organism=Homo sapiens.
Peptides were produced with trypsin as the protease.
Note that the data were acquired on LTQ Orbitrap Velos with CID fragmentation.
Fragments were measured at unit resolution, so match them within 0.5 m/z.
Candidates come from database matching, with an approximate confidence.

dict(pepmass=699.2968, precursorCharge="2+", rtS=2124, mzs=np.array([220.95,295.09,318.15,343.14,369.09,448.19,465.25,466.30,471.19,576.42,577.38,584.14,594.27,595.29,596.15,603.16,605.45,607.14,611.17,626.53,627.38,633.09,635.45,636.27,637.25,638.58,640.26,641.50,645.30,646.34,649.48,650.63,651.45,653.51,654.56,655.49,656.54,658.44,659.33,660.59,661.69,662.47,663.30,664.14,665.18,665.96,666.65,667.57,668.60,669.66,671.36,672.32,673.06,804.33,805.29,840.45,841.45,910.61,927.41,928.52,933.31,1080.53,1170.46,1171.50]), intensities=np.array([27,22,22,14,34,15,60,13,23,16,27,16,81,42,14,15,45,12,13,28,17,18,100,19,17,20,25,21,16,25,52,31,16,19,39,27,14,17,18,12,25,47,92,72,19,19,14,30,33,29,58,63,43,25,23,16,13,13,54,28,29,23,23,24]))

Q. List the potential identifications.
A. GAVY(ph)SM(ox)VEFNGK (99%)

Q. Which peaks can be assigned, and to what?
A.
y3: 318.15
y4-NH3: 448.19
y4: 465.25
y4 M+1: 466.30
b4: 471.19
y5: 594.27
y5 M+1: 595.29
y10 2+: 635.45
b7: 804.33
y7: 840.45
y8: 927.41
y8 M+1: 928.52
b8: 933.31
b9: 1080.53
y9: 1170.46

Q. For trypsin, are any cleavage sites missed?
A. Missed sites: 0.